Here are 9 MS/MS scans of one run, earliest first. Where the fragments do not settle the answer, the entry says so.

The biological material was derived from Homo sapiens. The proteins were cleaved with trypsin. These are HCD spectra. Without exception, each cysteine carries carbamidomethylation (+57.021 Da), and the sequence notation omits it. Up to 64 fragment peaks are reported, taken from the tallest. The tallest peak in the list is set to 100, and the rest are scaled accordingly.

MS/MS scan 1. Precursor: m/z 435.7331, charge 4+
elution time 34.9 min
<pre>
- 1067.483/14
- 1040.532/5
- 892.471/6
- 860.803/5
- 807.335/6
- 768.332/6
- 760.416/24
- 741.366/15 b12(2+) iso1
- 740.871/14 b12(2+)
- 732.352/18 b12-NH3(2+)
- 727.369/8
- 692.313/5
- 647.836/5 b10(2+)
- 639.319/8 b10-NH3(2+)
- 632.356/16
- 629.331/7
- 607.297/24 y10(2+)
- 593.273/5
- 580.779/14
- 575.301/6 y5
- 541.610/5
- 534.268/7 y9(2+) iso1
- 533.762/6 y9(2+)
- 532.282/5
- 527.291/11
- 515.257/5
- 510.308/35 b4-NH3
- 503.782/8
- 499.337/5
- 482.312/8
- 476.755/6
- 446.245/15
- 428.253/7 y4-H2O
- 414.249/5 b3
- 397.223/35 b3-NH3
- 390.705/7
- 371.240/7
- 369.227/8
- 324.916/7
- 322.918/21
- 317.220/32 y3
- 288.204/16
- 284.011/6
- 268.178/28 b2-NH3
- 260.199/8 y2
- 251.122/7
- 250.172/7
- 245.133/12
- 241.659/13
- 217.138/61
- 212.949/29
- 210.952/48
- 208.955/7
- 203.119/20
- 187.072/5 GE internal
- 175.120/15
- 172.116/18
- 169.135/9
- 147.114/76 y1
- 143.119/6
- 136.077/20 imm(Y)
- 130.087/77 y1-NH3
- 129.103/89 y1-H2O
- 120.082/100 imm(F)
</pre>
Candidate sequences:
1. KREIFDRYGEEGLK - secure
Modifications: none
Chemical formula: C77H122N22O24
Mass error: +1.8 ppm
Matched intensity: 55%
Backbone bonds with an ion: 8 of 13

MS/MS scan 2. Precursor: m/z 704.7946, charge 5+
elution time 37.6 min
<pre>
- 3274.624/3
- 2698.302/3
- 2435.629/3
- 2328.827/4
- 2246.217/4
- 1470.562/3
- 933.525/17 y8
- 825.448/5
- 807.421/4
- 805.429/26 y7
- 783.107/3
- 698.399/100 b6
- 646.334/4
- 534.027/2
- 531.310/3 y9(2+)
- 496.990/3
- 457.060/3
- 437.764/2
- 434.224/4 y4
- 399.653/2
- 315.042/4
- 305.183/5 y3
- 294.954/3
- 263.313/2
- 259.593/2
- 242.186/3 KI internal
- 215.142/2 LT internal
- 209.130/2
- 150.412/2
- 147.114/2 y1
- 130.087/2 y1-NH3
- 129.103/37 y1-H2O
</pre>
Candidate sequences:
1. KRLNADGRSYRSEDKILTIEIKKGWKEGTK - uncertain

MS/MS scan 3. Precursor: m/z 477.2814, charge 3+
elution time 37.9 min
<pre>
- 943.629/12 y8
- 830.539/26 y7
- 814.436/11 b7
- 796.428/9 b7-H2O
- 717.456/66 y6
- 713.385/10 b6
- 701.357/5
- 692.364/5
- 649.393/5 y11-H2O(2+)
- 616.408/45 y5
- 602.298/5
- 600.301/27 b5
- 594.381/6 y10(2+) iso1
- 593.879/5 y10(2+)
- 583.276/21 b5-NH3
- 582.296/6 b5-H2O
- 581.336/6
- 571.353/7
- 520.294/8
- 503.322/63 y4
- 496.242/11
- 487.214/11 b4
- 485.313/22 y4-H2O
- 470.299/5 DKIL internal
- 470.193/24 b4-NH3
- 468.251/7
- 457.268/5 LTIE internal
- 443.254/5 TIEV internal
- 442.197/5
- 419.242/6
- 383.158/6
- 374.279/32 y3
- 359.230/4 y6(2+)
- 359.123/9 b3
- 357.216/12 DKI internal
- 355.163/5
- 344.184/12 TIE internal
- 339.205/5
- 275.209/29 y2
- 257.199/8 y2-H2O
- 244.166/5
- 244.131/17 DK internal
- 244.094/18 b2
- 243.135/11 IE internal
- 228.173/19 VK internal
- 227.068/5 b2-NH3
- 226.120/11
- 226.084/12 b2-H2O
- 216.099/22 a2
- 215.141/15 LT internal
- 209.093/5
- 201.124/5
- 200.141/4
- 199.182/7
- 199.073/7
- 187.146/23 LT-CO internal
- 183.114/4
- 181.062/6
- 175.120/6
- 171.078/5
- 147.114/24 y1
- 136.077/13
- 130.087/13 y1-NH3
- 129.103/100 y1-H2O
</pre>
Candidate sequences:
1. NEDKILTIEVKK - secure
Modifications: none
Chemical formula: C63H112N16O21
Mass error: +2.5 ppm
Matched intensity: 83%
Backbone bonds with an ion: 10 of 11

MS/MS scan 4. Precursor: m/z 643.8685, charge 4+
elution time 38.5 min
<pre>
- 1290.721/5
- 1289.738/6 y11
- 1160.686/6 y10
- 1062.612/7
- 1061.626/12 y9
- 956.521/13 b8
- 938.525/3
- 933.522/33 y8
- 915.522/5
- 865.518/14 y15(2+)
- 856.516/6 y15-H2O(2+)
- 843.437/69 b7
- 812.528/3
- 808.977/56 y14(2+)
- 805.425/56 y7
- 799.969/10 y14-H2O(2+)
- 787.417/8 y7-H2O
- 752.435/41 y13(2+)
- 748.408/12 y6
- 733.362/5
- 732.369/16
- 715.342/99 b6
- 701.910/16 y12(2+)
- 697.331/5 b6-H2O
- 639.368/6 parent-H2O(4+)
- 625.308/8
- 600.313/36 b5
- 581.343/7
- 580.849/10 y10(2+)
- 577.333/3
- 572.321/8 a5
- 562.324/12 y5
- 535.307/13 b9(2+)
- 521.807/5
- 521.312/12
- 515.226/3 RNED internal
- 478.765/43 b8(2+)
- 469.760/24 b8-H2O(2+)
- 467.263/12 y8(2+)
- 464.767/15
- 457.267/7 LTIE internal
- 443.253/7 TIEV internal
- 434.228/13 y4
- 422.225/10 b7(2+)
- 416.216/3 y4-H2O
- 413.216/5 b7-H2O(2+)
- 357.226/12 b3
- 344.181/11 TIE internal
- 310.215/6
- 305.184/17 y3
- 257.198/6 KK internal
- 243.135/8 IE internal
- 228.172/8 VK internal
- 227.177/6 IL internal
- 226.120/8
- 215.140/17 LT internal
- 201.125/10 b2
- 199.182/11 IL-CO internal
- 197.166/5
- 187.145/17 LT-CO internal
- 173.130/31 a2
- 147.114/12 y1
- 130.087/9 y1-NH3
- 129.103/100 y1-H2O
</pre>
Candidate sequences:
1. SIRNEDKILTIEVKKGWKEGTK - secure
Modifications: none
Chemical formula: C114H194N32O35
Mass error: +2.5 ppm
Matched intensity: 89%
Backbone bonds with an ion: 18 of 21

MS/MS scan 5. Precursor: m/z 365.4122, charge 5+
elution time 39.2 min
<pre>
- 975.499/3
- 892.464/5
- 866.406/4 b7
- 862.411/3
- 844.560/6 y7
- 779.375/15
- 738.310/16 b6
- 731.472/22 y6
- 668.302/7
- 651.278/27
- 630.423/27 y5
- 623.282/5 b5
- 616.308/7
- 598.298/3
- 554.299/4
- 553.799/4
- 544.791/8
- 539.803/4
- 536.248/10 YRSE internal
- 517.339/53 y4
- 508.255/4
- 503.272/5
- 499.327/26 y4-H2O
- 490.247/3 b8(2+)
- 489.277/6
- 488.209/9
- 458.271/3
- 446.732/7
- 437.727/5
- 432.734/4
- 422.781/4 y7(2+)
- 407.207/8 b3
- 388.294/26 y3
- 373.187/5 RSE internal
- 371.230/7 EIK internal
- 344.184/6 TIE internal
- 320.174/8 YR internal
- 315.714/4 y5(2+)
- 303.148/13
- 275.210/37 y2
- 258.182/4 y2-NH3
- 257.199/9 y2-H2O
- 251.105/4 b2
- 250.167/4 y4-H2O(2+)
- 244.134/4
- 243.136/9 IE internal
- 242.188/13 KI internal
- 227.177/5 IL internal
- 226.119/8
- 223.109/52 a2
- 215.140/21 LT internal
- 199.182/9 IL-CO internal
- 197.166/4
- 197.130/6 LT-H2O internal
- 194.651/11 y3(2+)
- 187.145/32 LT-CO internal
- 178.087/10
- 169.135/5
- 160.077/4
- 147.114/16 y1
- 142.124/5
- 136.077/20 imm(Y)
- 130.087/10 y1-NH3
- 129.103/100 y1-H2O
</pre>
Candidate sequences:
1. SYRSEDKILTIEIKK - secure
Modifications: none
Chemical formula: C81H139N21O26
Mass error: +2.5 ppm
Matched intensity: 76%
Backbone bonds with an ion: 12 of 14

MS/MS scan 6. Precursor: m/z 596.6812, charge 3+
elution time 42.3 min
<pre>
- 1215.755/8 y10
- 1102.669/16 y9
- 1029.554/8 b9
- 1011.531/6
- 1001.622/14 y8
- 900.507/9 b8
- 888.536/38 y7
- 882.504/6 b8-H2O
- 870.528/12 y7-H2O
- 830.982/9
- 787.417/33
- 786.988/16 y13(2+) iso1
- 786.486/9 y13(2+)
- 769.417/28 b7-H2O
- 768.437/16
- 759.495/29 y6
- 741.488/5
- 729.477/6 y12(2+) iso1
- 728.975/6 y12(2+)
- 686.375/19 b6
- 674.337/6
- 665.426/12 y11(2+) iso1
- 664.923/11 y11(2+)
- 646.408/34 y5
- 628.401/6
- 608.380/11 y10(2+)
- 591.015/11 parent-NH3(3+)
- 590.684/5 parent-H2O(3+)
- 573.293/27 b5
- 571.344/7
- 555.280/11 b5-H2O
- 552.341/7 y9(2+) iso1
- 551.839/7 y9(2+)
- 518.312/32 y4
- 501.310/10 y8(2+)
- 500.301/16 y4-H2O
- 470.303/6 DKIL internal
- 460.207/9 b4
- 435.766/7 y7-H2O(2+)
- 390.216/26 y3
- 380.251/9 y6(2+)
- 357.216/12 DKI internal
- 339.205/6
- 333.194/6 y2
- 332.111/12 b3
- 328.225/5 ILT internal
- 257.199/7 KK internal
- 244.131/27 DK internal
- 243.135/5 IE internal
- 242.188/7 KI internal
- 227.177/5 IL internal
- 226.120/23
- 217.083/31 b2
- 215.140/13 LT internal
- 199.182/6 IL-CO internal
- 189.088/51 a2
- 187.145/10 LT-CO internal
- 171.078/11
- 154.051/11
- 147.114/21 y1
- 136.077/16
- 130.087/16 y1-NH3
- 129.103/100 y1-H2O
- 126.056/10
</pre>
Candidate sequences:
1. SEDKILTIEIKKGWK - secure
Modifications: none
Chemical formula: C82H138N20O24
Mass error: +1.4 ppm
Matched intensity: 83%
Backbone bonds with an ion: 13 of 14

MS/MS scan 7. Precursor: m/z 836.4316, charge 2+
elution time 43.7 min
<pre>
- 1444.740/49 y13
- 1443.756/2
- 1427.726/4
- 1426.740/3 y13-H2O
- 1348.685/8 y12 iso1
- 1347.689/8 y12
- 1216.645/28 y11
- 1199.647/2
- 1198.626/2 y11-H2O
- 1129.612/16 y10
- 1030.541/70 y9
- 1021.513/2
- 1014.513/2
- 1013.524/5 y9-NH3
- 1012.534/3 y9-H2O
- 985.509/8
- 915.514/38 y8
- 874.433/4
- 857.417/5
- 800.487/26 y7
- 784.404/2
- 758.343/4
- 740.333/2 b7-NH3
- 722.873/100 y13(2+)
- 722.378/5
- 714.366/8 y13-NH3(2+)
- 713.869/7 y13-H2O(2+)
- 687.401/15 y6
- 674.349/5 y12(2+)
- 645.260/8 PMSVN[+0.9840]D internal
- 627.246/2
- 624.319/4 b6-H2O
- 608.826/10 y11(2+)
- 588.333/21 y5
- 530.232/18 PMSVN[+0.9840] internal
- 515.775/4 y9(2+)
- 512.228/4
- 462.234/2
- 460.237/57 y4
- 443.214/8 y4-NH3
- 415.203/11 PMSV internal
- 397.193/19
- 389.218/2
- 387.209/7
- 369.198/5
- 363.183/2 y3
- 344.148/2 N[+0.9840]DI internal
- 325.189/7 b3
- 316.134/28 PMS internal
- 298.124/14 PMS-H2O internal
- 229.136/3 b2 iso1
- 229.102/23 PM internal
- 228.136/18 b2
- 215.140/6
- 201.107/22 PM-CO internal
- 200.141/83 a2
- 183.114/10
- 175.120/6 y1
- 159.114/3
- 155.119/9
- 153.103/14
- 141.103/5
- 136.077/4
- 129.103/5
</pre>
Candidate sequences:
1. NIPMSVN[+0.9840]DIVKPGMR - secure
Modifications: deamidation on N7
Chemical formula: C71H122N20O22S2
Mass error: +0.1 ppm
Matched intensity: 84%
Backbone bonds with an ion: 12 of 14

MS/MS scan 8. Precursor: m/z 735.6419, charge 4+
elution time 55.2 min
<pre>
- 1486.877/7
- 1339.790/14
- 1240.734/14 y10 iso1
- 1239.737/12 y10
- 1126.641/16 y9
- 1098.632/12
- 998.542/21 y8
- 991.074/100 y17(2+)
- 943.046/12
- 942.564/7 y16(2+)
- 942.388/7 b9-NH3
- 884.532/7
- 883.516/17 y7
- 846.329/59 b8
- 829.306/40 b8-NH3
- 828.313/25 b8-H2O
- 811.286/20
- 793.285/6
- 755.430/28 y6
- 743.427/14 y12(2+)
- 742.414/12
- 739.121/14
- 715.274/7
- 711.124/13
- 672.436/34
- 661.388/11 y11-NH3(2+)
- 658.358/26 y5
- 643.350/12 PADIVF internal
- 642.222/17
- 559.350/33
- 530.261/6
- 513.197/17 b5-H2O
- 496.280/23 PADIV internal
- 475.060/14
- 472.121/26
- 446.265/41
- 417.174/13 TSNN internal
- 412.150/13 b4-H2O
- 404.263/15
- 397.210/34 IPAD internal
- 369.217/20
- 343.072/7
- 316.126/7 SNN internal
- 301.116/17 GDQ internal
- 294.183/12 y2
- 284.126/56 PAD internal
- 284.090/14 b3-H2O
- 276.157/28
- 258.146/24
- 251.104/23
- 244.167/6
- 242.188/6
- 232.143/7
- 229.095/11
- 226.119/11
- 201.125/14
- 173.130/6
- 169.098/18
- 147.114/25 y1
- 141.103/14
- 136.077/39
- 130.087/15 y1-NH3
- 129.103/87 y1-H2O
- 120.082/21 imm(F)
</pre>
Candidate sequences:
1. EGDQTSNNIPADIVFVLKDKPHNIFK - probable
Modifications: none
Chemical formula: C132H207N35O41
Mass error: +6.7 ppm
Matched intensity: 58%
Backbone bonds with an ion: 12 of 25

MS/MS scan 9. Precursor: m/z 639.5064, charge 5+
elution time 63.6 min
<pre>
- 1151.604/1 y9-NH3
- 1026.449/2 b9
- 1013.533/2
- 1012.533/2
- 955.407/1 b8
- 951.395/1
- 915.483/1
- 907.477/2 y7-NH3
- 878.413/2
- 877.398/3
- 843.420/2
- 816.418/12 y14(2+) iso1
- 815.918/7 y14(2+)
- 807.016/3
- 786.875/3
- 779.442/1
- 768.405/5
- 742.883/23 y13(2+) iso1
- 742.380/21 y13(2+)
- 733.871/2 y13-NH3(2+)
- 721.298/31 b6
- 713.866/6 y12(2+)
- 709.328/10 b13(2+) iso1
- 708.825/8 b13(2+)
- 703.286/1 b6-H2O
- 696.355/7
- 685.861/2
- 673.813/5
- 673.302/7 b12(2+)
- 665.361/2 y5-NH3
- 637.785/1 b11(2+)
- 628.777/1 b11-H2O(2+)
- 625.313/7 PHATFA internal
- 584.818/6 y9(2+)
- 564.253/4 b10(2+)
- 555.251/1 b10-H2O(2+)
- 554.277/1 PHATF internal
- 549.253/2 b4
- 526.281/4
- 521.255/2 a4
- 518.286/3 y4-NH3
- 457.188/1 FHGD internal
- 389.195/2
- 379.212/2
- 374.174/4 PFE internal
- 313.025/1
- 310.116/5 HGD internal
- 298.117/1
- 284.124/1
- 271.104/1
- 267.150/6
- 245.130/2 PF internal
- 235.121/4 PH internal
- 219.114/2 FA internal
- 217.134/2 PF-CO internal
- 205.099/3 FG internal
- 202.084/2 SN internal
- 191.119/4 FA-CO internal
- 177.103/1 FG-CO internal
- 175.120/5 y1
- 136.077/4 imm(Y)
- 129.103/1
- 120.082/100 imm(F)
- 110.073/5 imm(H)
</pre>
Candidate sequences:
1. YTFHGDPHATFAAFFGGSNPFEIFFGRR - probable
Modifications: none
Chemical formula: C153H201N39O38
Mass error: -1.2 ppm
Matched intensity: 84%
Backbone bonds with an ion: 13 of 27